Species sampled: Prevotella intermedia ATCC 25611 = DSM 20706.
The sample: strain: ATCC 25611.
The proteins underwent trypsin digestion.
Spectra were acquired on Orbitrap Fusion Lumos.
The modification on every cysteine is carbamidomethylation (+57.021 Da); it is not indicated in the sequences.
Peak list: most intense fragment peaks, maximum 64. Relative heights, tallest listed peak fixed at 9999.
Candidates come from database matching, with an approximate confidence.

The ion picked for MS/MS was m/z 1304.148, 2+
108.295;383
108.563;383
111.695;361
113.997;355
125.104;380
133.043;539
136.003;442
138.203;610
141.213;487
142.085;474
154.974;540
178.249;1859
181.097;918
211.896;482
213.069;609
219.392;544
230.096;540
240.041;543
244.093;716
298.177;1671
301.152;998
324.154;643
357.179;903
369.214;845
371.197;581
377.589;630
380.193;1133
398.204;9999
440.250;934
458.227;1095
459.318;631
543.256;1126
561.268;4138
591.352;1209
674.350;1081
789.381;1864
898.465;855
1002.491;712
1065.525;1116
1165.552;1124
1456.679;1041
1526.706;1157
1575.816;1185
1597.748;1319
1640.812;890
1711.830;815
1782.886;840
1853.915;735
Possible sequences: {"LDQTPTVAAIAAFQDYLDLYPN(-17.03)GK": "outside chance"}
Fragment assignments:
108.295;383 <none>
108.563;383 <none>
111.695;361 <none>
113.997;355 <none>
125.104;380 <none>
133.043;539 <none>
136.003;442 <none>
138.203;610 <none>
141.213;487 <none>
142.085;474 <none>
154.974;540 <none>
178.249;1859 <none>
181.097;918 <none>
211.896;482 <none>
213.069;609 <none>
219.392;544 <none>
230.096;540 <none>
240.041;543 <none>
244.093;716 <DQ internal>
298.177;1671 <PTV internal>
301.152;998 <y3>
324.154;643 <none>
357.179;903 <b3>
369.214;845 <PTVA internal>
371.197;581 <none>
377.589;630 <none>
380.193;1133 <y4-H2O>
398.204;9999 <y4>
440.250;934 <PTVAA internal>
458.227;1095 <b4>
459.318;631 <none>
543.256;1126 <none>
561.268;4138 <y5>
591.352;1209 <none>
674.350;1081 <y6>
789.381;1864 <y7>
898.465;855 <none>
1002.491;712 <none>
1065.525;1116 <y9>
1165.552;1124 <none>
1456.679;1041 <none>
1526.706;1157 <y13>
1575.816;1185 <none>
1597.748;1319 <y14>
1640.812;890 <none>
1711.830;815 <none>
1782.886;840 <none>
1853.915;735 <none>